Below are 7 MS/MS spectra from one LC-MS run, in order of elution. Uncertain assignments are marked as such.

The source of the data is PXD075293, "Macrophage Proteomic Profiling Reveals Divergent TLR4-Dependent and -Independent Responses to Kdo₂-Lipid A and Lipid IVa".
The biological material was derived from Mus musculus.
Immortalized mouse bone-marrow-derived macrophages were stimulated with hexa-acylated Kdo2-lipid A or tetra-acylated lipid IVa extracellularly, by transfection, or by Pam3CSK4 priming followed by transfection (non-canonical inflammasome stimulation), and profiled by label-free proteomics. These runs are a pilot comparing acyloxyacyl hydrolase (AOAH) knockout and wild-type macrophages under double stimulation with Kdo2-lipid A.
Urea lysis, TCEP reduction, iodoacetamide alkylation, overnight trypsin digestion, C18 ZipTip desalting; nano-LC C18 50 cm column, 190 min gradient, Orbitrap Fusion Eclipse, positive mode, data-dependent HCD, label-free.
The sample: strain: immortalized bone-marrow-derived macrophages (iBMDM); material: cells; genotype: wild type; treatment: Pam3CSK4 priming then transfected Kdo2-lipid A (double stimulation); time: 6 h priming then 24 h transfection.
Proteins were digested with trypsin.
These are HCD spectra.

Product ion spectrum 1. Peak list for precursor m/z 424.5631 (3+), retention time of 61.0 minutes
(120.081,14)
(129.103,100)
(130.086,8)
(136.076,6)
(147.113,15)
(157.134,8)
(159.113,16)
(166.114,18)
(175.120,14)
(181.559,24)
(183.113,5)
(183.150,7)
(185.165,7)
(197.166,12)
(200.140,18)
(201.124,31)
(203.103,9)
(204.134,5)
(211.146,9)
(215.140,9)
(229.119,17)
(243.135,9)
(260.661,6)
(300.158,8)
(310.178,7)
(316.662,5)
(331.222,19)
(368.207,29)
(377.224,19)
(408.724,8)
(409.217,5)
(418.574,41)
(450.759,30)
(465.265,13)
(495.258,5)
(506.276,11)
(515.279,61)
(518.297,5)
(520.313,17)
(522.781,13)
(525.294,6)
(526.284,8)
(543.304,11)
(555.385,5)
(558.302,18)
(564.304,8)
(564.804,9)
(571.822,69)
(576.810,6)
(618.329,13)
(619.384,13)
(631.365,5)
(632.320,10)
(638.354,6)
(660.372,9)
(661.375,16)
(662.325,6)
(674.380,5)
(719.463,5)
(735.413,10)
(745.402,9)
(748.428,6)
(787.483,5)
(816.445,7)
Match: [Carbamidomethyl]-VADIALHYANK
Confidence: 85%
Theoretical neutral mass: 1270.6670 Da
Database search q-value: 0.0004
Residues whose order the peaks leave open: Y8-A9
Marked peaks: 129.103 (a1) | 130.086 (y1-NH3) | 136.076 (immonium Y) | 147.113 (y1) | 200.140 (a2) | 300.158 (int(ADI)) | 316.662 (y5^2) | 408.724 (y7^2) | 465.265 (y8^2) | 495.258 (y4) | 506.276 (b9^2) | 522.781 (y9^2) | 558.302 (y10^2) | 632.320 (y5) | 745.402 (y6) | 816.445 (y7)

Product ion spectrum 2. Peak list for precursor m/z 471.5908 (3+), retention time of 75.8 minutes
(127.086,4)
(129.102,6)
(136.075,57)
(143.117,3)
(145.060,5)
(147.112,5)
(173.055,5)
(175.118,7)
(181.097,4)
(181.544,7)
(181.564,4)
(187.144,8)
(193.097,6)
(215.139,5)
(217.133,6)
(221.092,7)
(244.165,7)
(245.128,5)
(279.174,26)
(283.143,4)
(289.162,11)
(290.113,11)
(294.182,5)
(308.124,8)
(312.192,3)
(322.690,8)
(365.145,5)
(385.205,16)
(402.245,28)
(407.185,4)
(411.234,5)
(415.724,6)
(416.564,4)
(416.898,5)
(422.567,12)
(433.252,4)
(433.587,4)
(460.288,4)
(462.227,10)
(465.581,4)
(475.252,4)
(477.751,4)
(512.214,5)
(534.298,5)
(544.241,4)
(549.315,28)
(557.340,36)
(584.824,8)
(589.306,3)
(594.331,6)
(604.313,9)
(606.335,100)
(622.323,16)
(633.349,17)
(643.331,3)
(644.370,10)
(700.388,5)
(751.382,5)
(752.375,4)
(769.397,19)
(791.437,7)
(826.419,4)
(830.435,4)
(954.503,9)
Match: FPTIYFSPANKK
Confidence: 99%
Theoretical neutral mass: 1411.7500 Da
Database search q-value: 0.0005
Source protein: Protein disulfide-isomerase A3 (Pdia3, P27773)
Residues: 450-461
Cleavage: one end was not made by the enzyme
Residues whose order the peaks leave open: A9-K11
Marked peaks: 129.102 (y1-H2O) | 136.075 (immonium Y) | 147.112 (y1) | 187.144 (int(TI-CO)) | 215.139 (int(TI)) | 217.133 (a2) | 245.128 (b2) | 279.174 (y5^2) | 294.182 (int(PTI-H2O)) | 312.192 (int(PTI)) | 322.690 (y6^2) | 411.234 (int(PANK)) | 422.567 (y11^3) | 460.288 (y4) | 465.581 (p-H2O^3) | 475.252 (int(PTIY)) | 477.751 (y8^2) | 534.298 (y9^2) | 557.340 (y5) | 584.824 (y10^2) | 594.331 (a5) | 604.313 (b5-H2O) | 622.323 (b5) | 633.349 (y11^2) | 644.370 (y6) | 751.382 (b6-H2O) | 769.397 (b6) | 791.437 (y7) | 954.503 (y8)

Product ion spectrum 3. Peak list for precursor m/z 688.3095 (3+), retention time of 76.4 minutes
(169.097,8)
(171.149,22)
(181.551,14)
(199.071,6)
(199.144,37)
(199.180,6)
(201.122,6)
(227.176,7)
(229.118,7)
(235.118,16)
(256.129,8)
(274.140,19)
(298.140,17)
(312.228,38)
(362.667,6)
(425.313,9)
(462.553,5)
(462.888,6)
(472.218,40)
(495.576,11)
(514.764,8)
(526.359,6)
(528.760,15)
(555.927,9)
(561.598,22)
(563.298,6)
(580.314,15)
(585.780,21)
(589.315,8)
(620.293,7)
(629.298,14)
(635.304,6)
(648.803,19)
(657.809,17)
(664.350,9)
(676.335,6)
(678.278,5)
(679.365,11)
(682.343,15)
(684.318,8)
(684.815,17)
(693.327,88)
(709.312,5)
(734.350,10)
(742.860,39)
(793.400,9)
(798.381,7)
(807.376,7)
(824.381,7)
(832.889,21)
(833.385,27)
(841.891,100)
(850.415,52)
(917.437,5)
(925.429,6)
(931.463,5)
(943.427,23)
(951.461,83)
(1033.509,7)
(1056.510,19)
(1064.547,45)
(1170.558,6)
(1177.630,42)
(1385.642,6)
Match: HPHDIIDDINSGAVEC[Carbamidomethyl]P[Oxidation]AS
Confidence: 35%
Marked peaks: 235.118 (b2) | 472.218 (b8^2) | 528.760 (b9^2) | 585.780 (b10^2) | 620.293 (b11-H2O^2) | 629.298 (b11^2) | 648.803 (b12-H2O^2) | 657.809 (b12^2) | 678.278 (y6) | 684.318 (b13-H2O^2) | 684.815 (b13-NH3^2) | 693.327 (b13^2) | 734.350 (b14-NH3^2) | 742.860 (b14^2) | 798.381 (b15-H2O^2) | 807.376 (b15^2) | 943.427 (b8) | 1056.510 (b9) | 1170.558 (b10) | 1385.642 (b13)

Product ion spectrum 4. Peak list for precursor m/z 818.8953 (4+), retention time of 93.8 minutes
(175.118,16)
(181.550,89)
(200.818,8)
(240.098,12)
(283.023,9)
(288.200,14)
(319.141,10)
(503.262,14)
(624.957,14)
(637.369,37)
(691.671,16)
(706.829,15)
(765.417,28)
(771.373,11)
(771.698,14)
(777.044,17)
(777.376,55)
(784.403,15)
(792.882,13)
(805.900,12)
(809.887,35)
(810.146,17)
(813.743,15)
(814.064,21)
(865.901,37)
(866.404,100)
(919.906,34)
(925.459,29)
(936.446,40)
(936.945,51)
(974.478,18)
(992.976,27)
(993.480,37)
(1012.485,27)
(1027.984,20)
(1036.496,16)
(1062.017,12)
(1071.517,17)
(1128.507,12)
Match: LQDLGEHVEAEAHIEEALSSTSC[Carbamidomethyl]QSYVIR isolated at M+1
Confidence: 90%
Theoretical neutral mass: 3270.5463 Da
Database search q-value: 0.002
Source protein: Antiviral innate immune response effector IFIT1 (Ifit1, Q64282)
Residues: 218-246
Residues whose order the peaks leave open: L1-A17, S20-T21, S25-V27
Marked peaks: 175.118 (y1) | 288.200 (y2) | 637.369 (y5) | 706.829 (b13-NH3^2) | 765.417 (y6) | 925.459 (y7) | 936.446 (b17^2) | 936.945 (b17^2+i) | 992.976 (b18^2) | 993.480 (b18^2+i) | 1012.485 (y8) | 1027.984 (b19-NH3^2) | 1036.496 (b19^2) | 1071.517 (b20-NH3^2)

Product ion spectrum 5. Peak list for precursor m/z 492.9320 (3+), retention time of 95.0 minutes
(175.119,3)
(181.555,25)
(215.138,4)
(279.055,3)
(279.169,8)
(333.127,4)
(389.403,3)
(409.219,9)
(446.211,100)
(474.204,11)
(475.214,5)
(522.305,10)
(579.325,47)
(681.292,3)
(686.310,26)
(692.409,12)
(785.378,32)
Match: GREDLDVLGLSFR
Confidence: 99%
Theoretical neutral mass: 1475.7732 Da
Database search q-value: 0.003
Source protein: Beta-arrestin-2 (Arrb2, Q91YI4)
Residues: 65-77
Cleavage: one end was not made by the enzyme
Residues whose order the peaks leave open: G1-D6, S11-F12
Marked peaks: 175.119 (y1) | 409.219 (y3) | 522.305 (y4) | 579.325 (y5) | 686.310 (b6) | 692.409 (y6) | 785.378 (b7)

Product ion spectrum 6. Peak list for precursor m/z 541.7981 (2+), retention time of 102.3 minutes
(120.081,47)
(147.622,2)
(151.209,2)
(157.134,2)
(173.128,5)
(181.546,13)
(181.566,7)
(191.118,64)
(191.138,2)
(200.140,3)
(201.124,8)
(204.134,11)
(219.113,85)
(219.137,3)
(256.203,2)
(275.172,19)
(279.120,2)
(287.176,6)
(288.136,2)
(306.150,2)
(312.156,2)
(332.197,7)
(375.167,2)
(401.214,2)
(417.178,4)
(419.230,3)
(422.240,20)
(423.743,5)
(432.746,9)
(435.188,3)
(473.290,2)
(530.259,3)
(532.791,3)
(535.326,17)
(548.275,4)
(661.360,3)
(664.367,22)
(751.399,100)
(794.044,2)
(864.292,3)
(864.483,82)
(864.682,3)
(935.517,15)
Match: no reliable match

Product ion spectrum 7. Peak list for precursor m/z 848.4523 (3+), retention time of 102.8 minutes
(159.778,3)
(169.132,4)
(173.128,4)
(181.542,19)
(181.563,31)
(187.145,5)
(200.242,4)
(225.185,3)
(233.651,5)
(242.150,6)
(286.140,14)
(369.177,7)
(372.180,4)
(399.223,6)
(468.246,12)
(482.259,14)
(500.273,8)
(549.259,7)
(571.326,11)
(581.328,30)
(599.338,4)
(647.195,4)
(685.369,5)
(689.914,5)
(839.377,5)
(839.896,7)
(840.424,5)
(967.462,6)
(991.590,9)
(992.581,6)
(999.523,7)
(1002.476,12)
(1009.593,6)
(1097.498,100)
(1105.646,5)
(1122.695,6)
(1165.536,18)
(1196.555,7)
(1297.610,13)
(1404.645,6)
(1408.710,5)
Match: GLASK[Carbamidomethyl]PVVLSLQQYDTEYSFLK
Confidence: 30%
Alternatives: [Carbamidomethyl]-GLASKPVVLSLQQYDTEYSFLK, 5%
These differ only in where the modification sits.
Marked peaks, assuming the first: 242.150 (b3) | 689.914 (b13^2) | 991.590 (b10-H2O) | 992.581 (b10-NH3) | 1002.476 (y8) | 1009.593 (b10) | 1105.646 (b11-NH3) | 1122.695 (b11) | 1165.536 (y9) | 1404.645 (y11-NH3)